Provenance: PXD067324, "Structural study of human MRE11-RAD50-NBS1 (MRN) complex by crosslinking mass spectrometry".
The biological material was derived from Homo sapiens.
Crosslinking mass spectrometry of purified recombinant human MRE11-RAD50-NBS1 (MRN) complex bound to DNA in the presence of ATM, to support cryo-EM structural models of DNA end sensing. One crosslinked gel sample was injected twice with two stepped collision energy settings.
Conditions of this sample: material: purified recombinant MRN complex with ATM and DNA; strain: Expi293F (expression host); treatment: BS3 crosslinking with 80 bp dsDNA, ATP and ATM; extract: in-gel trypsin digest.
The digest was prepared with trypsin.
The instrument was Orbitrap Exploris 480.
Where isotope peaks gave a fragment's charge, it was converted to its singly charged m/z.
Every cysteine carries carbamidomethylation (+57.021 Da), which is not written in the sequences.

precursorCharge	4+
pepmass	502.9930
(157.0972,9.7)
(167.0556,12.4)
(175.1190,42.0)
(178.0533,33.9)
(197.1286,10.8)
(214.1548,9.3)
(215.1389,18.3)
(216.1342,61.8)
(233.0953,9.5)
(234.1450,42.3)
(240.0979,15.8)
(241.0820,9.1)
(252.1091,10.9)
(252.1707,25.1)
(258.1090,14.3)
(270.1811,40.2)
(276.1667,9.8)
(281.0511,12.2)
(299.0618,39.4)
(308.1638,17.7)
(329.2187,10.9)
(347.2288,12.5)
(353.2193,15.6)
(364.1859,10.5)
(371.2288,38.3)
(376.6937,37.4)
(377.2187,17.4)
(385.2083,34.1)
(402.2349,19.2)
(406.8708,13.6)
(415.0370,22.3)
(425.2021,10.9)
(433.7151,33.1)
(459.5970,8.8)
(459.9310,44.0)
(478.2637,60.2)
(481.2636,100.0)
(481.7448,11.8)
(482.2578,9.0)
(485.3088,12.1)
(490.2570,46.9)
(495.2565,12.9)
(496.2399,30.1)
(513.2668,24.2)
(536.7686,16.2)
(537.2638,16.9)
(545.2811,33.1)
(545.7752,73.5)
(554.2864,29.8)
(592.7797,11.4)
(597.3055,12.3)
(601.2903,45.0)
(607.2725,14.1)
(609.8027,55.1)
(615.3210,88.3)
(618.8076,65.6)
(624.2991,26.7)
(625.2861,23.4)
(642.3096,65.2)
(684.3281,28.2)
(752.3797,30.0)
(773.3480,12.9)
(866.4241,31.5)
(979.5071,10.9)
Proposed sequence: [Formyl]-KLDQEMEQLNHHTTTR, probability 85%; else K[Formyl]LDQEMEQLNHHTTTR, probability 5%
The site of the modification is ambiguous.
Mods: formylation on the N-terminus | Elemental formula: C82H133N27O30S | Calculated monoisotopic mass: 2007.9432 Da | Precursor mass error: -0.2 ppm | Explained intensity: 62% | Bond coverage: 15 of 15 | Taxon: Homo sapiens
Ions assigned (first sequence): 157.10 b1, 175.12 y1, 240.10 internal QE-H2O, 252.11 internal NH, 252.17 b2-H2O, 258.11 internal QE, 270.18 b2, 276.17 y2, 308.16 y5²⁺, 376.69 y6²⁺, 377.22 y3, 385.21 b3, 425.20 y7-NH3²⁺, 433.72 y7²⁺, 478.26 y4, 481.74 y8-NH3²⁺, 490.26 y8²⁺, 495.26 b4-H2O, 496.24 b4-NH3, 513.27 b4, 545.28 y9-H2O²⁺, 545.78 y9-NH3²⁺, 554.29 y9²⁺, 597.31 y5-H2O, 609.80 y10-H2O²⁺, 615.32 y5, 618.81 y10²⁺, 624.30 b5-H2O, 625.29 b5-NH3, 642.31 b5, 684.33 y11²⁺, 752.38 y6, 773.35 b6, 866.42 y7, 979.51 y8